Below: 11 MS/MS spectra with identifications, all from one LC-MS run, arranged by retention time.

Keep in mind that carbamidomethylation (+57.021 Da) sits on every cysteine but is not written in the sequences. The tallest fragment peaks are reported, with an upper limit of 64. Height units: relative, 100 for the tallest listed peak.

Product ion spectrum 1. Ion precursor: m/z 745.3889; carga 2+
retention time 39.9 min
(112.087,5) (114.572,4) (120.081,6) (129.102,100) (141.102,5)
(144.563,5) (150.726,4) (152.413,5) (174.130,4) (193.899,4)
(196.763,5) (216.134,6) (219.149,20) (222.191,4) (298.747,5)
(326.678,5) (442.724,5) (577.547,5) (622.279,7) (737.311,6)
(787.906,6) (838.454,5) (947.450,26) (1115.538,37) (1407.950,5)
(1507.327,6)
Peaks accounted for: 622.279 y5, 737.311 y6 +D, 947.450 y8 +PI, 1115.538 y10 +PA, 129.102 y1-H2O, 216.134 y2-H2O, 219.149 a2, 120.081 Imm-F
Best candidate: FVKPAPIDQEMSK
Match confidence: 0.90
Theoretical neutral mass: 1488.7647 Da | Share of listed intensity explained: 70% | Bond coverage: 4 of 12 | From protein: Serine--tRNA ligase, cytoplasmic (sars1, A0A8P4GMJ5) | Position in protein: 475-487

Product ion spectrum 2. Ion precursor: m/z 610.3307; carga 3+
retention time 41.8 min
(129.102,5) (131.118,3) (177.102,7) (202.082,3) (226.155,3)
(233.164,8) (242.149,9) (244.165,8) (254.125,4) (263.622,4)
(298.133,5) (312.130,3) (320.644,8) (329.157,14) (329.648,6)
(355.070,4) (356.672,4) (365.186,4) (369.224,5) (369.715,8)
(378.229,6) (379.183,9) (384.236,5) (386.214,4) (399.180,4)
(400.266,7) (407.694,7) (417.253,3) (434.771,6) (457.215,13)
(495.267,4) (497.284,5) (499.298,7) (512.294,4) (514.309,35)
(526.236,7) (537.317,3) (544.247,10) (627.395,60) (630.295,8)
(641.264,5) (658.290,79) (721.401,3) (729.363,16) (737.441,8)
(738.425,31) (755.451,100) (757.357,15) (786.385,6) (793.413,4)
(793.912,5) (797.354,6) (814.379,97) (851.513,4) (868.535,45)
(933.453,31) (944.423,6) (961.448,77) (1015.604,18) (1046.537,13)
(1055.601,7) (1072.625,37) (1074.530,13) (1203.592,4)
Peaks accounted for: 244.165 y2 +PK, 400.266 y3 +R, 514.309 y4 +N, 627.395 y5 +L, 755.451 y6 +Q, 378.229 y6^2, 868.535 y7 +I, 434.771 y7^2, 1015.604 y8 +F, 1072.625 y9 +G, 329.157 b3 +RGD, 457.215 b4 +Q, 544.247 b5 +S, 658.290 b6 +N, 329.648 b6^2, 757.357 b7 +V, 379.183 b7^2, 814.379 b8 +G, 407.694 b8^2, 961.448 b9 +F, 1074.530 b10 +I, 793.413 b14^2, 129.102 y1-H2O, 226.155 y2-H2O, 497.284 y4-NH3, 738.425 y6-NH3, 369.715 y6-NH3^2, 851.513 y7-NH3, 1055.601 y9-NH3, 312.130 b3-NH3, 526.236 b5-H2O, 263.622 b5-H2O^2, 641.264 b6-NH3, 320.644 b6-H2O^2, 797.354 b8-NH3, 399.180 b8-NH3^2, 944.423 b9-NH3, 630.295 a6, 729.363 a7, 786.385 a8, 933.453 a9, 1046.537 a10, 202.082 int(SN), 242.149 int(IQ), 384.236 int(LNR), 512.294 int(QLNR), 793.912 b14^2 13C
Best candidate: RGDQSNVGFIQLNRPK
Match confidence: 0.99
Theoretical neutral mass: 1827.9704 Da | Share of listed intensity explained: 92% | Bond coverage: 12 of 15 | From protein: Enoyl-CoA hydratase, mitochondrial (echs1, A0A8C4DBT5) | Position in protein: 67-82

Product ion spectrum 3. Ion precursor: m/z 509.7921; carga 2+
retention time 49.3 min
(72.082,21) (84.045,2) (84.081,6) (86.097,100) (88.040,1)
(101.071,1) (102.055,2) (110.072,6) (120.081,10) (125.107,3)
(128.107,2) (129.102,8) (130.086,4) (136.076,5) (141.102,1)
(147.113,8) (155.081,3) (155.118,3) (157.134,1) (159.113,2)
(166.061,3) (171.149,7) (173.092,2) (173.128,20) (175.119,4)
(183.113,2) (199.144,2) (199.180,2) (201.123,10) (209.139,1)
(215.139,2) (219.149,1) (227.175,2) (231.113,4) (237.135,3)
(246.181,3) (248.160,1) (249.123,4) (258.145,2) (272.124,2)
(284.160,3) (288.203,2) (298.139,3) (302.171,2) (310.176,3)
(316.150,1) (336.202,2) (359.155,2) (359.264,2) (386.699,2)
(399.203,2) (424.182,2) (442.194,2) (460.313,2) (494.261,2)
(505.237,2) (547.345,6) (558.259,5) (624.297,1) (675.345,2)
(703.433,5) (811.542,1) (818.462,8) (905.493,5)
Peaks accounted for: 147.113 y1 +K, 246.181 y2 +V, 359.264 y3 +L, 460.313 y4 +T, 547.345 y5 +S, 703.433 y7 +GV, 818.462 y8 +D, 905.493 y9 +S, 201.123 b2 +LS, 316.150 b3 +D, 129.102 y1-H2O, 130.086 y1-NH3, 183.113 b2-H2O, 298.139 b3-H2O, 173.128 a2, 215.139 int(TL), 272.124 int(DGV), 284.160 int(STL-H2O), 302.171 int(STL), 359.155 int(SDGV), 72.082 Imm-V, 84.081 Imm-K-NH3, 86.097 Imm-L/I, 88.040 Imm-D
Best candidate: LSDGVSTLVK
Match confidence: 0.99
Theoretical neutral mass: 1017.5706 Da | Share of listed intensity explained: 68% | Bond coverage: 8 of 9 | From protein: Myosin Ic, paralog b (LOC127361914, A0A8C4EQU7) | Position in protein: 693-702

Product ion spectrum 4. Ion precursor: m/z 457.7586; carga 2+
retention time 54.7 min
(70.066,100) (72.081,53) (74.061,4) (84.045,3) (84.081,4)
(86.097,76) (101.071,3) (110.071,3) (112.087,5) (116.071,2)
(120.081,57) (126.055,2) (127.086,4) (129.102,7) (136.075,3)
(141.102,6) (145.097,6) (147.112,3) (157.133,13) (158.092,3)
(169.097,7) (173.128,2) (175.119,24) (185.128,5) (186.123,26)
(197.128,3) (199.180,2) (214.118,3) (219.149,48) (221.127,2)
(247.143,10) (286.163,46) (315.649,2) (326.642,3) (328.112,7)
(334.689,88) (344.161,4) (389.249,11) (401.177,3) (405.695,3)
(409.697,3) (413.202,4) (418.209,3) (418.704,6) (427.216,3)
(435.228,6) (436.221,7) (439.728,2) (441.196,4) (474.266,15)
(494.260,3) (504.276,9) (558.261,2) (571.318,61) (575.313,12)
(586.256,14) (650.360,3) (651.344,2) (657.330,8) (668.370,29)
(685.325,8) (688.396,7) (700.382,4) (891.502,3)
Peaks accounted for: 175.119 y1 +R, 474.266 y4 +GLE, 571.318 y5 +P, 286.163 y5^2, 668.370 y6 +P, 334.689 y6^2, 247.143 b2 +FV, 158.092 y1-NH3, 650.360 y6-H2O, 651.344 y6-NH3, 219.149 a2, 197.128 int(VP), 494.260 int(PPGLE), 70.066 Imm-P, 72.081 Imm-V, 84.045 Imm-E-H2O, 86.097 Imm-L/I, 112.087 Imm-R-NH3, 120.081 Imm-F
Best candidate: FVPPGLER
Match confidence: 0.98
Theoretical neutral mass: 913.5022 Da | Share of listed intensity explained: 72% | Bond coverage: 4 of 7 | From protein: NAD(P)H-hydrate epimerase (APOA1BP, A0A8C4ER03) | Position in protein: 258-265

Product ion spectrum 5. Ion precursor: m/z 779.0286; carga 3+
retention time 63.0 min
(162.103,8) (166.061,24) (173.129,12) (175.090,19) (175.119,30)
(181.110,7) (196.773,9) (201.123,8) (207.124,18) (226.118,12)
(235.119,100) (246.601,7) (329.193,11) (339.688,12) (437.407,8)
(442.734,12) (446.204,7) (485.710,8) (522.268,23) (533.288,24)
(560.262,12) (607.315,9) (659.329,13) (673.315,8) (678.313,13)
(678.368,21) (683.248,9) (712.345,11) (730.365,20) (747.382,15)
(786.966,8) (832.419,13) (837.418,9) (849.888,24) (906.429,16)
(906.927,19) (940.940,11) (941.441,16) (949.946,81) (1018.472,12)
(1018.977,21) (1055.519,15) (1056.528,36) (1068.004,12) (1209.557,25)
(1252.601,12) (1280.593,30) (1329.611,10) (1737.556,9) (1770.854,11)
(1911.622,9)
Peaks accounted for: 175.119 y1 +R, 522.268 y4 +PYS, 678.368 y5 +R, 339.688 y5^2, 849.888 y14^2, 906.429 y15^2 +L, 949.946 y16^2 +S, 1018.472 y17^2 +H, 940.940 y16-H2O^2, 941.441 y16-NH3^2, 175.090 a2, 906.927 y15^2 13C, 1018.977 y17^2 13C
Best candidate: MAPHSLACISSSNWDRPYSR
Match confidence: 0.90
Theoretical neutral mass: 2334.0634 Da | Share of listed intensity explained: 35% | Bond coverage: 7 of 19 | From protein: Glycine cleavage system P protein (gldc, A0A8C4I757) | Position in protein: 958-977

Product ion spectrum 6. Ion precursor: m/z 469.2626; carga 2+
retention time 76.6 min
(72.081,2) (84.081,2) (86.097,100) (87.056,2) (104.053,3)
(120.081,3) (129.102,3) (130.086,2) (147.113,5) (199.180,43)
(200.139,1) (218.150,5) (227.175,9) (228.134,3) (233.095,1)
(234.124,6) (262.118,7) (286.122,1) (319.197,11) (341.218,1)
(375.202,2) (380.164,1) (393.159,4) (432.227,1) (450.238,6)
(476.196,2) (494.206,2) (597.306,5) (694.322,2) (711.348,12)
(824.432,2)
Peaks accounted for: 147.113 y1 +K, 218.150 y2 +A, 319.197 y3 +T, 450.238 y4 +M, 597.306 y5 +F, 711.348 y6 +N, 824.432 y7 +L, 227.175 b2 +LL, 341.218 b3 +N, 129.102 y1-H2O, 130.086 y1-NH3, 200.139 y2-H2O, 432.227 y4-H2O, 694.322 y6-NH3, 199.180 a2, 228.134 int(LN), 233.095 int(MT), 234.124 int(NF-CO), 262.118 int(NF), 375.202 int(LNF), 380.164 int(FMT), 393.159 int(NFM), 494.206 int(NFMT), 84.081 Imm-K-NH3, 86.097 Imm-L/I, 87.056 Imm-N, 104.053 Imm-M, 120.081 Imm-F
Best candidate: LLNFMTAK
Match confidence: 0.99
Theoretical neutral mass: 936.5103 Da | Share of listed intensity explained: 98% | Bond coverage: 7 of 7 | From protein: Histamine N-methyltransferase (LOC127366064, A0A8C4NUR8) | Position in protein: 239-246

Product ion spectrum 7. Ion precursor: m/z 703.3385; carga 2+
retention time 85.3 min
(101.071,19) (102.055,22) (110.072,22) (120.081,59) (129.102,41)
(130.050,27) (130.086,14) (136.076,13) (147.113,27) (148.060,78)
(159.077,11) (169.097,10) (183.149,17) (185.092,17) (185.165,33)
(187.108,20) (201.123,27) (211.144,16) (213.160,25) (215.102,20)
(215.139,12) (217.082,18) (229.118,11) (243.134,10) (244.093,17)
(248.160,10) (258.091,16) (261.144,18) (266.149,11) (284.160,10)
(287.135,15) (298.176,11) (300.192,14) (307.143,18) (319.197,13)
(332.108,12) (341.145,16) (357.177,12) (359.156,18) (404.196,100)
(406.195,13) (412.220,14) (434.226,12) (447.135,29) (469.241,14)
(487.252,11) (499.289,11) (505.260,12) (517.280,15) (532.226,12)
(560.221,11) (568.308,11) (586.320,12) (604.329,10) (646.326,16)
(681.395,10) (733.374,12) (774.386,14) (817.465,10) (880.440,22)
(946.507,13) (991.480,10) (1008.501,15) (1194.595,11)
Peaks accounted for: 148.060 y1 +E, 261.144 y2 +I, 213.160 b2 +IV, 300.192 b3 +S, 499.289 b5 +AQ, 586.320 b6 +S, 130.050 y1-H2O, 243.134 y2-H2O, 568.308 b6-H2O, 681.395 b7-H2O, 185.165 a2, 287.135 int(SAQ), 332.108 int(SED), 447.135 int(SEDD), 101.071 Imm-Q, 102.055 Imm-E
Best candidate: IVSAQSLSEDDIE
Match confidence: 0.99
Theoretical neutral mass: 1404.6620 Da | Share of listed intensity explained: 29% | Bond coverage: 6 of 12 | From protein: Translocase of outer mitochondrial membrane 20b (tomm20b, A0A8P4K8B8) | Position in protein: 134-146

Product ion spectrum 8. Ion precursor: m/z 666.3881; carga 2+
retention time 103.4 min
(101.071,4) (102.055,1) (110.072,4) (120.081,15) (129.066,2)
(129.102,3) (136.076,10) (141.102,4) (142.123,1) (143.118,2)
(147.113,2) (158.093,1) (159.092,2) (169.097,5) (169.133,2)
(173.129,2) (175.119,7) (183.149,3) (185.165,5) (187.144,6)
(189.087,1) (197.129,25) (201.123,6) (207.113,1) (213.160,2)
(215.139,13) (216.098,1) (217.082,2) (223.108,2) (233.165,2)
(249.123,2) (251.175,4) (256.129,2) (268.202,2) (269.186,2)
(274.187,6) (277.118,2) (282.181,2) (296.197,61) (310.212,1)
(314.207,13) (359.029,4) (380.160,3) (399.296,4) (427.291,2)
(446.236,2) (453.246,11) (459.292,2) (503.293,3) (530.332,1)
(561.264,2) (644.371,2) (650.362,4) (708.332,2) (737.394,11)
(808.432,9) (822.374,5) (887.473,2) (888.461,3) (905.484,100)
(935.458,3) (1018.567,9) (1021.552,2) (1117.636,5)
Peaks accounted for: 175.119 y1 +R, 503.293 y4 +SQL, 650.362 y5 +F, 737.394 y6 +S, 808.432 y7 +A, 905.484 y8 +P, 453.246 y8^2, 1018.567 y9 +L, 1117.636 y10 +V, 215.139 b2 +LT, 314.207 b3 +V, 427.291 b4 +L, 158.093 y1-NH3, 887.473 y8-H2O, 888.461 y8-NH3, 197.129 b2-H2O, 296.197 b3-H2O, 187.144 a2, 399.296 a4, 141.102 int(PA-CO), 169.097 int(PA), 173.129 int(TV-CO), 185.165 int(VL-CO), 201.123 int(TV), 213.160 int(VL), 216.098 int(SQ), 256.129 int(PAS), 282.181 int(LPA), 310.212 int(VLP), 101.071 Imm-Q, 120.081 Imm-F
Best candidate: LTVLPASFSQLR
Match confidence: 0.99
Theoretical neutral mass: 1330.7609 Da | Share of listed intensity explained: 80% | Bond coverage: 8 of 11 | From protein: Leucine-rich repeat-containing protein 59 (lrrc59, A0A8P4G9U0) | Position in protein: 96-107

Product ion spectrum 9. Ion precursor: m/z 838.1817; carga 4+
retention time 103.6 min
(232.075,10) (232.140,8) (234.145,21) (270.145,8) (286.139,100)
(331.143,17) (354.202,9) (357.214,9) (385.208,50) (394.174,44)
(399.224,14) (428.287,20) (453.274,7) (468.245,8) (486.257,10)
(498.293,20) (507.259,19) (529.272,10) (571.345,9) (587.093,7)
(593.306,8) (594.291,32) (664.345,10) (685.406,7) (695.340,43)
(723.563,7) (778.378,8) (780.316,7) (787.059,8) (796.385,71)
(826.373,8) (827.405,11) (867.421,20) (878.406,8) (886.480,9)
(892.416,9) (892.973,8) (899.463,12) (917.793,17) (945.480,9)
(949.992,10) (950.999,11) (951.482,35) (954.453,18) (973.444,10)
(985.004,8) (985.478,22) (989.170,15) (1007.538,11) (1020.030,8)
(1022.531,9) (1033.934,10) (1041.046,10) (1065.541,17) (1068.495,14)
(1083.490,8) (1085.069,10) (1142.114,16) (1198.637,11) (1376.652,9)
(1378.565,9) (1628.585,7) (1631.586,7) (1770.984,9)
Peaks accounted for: 234.145 y2 +SK, 394.174 y3 +C, 507.259 y4 +L, 594.291 y5 +S, 695.340 y6 +T, 796.385 y7 +T, 867.421 y8 +A, 954.453 y9 +S, 1068.495 y10 +N, 917.793 y25^3, 951.482 y26^3 +T, 989.170 y27^3 +L, 286.139 b3 +GVE, 385.208 b4 +V, 498.293 b5 +L, 1085.069 b20^2, 1198.637 b22^2 +LN, 778.378 y7-H2O, 357.214 a4
Best candidate: GVEVLTGMSRPVQLSDRETLLNSATTSLCSK
Match confidence: 0.90
Theoretical neutral mass: 3348.7017 Da | Share of listed intensity explained: 55% | Bond coverage: 14 of 30 | From protein: T-complex protein 1 subunit delta (cct4, A0A8C4GZ95) | Position in protein: 143-173

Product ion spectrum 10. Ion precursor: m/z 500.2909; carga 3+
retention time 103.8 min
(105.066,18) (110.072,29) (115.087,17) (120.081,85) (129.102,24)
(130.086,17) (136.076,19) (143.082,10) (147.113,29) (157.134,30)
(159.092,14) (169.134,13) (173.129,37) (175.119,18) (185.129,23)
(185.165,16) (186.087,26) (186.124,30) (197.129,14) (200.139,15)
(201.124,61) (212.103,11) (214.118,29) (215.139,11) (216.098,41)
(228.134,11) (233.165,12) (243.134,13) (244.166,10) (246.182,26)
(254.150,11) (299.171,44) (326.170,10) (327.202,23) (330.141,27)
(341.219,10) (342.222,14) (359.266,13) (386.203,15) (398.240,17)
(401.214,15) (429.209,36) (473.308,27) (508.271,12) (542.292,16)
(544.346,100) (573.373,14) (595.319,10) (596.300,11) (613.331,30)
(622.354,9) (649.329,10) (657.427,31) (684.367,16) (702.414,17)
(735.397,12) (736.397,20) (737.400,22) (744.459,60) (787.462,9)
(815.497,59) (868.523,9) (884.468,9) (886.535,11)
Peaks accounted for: 147.113 y1 +K, 246.182 y2 +V, 359.266 y3 +I, 473.308 y4 +N, 544.346 y5 +A, 657.427 y6 +I, 744.459 y7 +S, 815.497 y8 +A, 886.535 y9 +A, 216.098 b2 +SQ, 330.141 b3 +N, 429.209 b4 +V, 542.292 b5 +L, 613.331 b6 +A, 684.367 b7 +A, 129.102 y1-H2O, 130.086 y1-NH3, 868.523 y9-H2O, 595.319 b6-H2O, 596.300 b6-NH3, 737.400 b8-H2O, 401.214 a4, 115.087 int(AA-CO), 143.082 int(AA), 157.134 int(LA-CO), 173.129 int(SI-CO), 185.129 int(LA), 186.087 int(AN), 186.124 int(NV-CO), 200.139 int(NI-CO), 201.124 int(SI), 214.118 int(NV), 228.134 int(NI), 299.171 int(IAN), 327.202 int(NVL), 386.203 int(SIAN), 398.240 int(NVLA)
Best candidate: SQNVLAAASIANIVK
Match confidence: 0.99
Theoretical neutral mass: 1497.8515 Da | Share of listed intensity explained: 70% | Bond coverage: 13 of 14 | From protein: T-complex protein 1 subunit alpha (tcp1, A0A8P4G7X0) | Position in protein: 22-36

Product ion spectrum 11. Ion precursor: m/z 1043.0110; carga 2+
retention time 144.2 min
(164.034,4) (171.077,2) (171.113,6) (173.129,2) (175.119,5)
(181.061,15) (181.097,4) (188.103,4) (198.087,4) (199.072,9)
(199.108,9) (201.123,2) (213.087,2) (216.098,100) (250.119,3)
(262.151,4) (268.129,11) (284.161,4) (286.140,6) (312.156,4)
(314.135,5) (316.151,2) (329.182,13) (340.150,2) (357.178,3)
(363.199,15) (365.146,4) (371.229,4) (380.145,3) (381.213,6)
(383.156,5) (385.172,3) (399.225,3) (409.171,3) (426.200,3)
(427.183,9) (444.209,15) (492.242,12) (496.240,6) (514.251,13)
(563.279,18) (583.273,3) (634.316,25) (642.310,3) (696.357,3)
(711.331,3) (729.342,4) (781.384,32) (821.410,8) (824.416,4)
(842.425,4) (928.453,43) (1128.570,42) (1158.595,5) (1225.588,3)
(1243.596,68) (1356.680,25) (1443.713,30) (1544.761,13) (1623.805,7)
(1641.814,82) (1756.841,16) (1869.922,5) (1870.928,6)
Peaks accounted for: 175.119 y1 +R, 262.151 y2 +S, 363.199 y3 +T, 492.242 y4 +E, 563.279 y5 +A, 634.316 y6 +A, 781.384 y7 +F, 928.453 y8 +F, 1128.570 y10 +SL, 1243.596 y11 +D, 1356.680 y12 +I, 1443.713 y13 +S, 1544.761 y14 +T, 1641.814 y15 +P, 821.410 y15^2, 1756.841 y16 +D, 1869.922 y17 +L, 216.098 b2 +SQ, 329.182 b3 +L, 444.209 b4 +D, 642.310 b6 +PT, 729.342 b7 +S, 842.425 b8 +I, 1225.588 y11-H2O, 1623.805 y15-H2O, 198.087 b2-H2O, 199.072 b2-NH3, 312.156 b3-NH3, 426.200 b4-H2O, 427.183 b4-NH3, 711.331 b7-H2O, 824.416 b8-H2O, 188.103 a2, 171.113 int(PT-CO), 173.129 int(SI-CO), 181.097 int(PT-H2O), 199.108 int(PT), 201.123 int(SI), 213.087 int(DP), 268.129 int(PTS-H2O), 286.140 int(PTS), 314.135 int(DPT), 316.151 int(SID), 357.178 int(QLD), 399.225 int(PTSI), 514.251 int(PTSID), 1870.928 y17 13C
Best candidate: SQLDPTSIDSLFFAAETSR
Match confidence: 0.99
Theoretical neutral mass: 2084.0062 Da | Share of listed intensity explained: 91% | Bond coverage: 16 of 18 | From protein: Dolichyl-diphosphooligosaccharide--protein glycosyltransferase subunit 2 (rpn2, A0A8C4FDG4) | Position in protein: 91-109

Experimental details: The origin of the sample is Dicentrarchus labrax. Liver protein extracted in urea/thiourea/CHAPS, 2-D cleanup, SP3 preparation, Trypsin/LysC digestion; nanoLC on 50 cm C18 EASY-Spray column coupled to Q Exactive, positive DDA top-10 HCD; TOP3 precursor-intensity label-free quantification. Recorded for this sample: material: liver; time: 85 days of feeding. Proteins were cut into peptides with trypsin. Instrument = Q Exactive.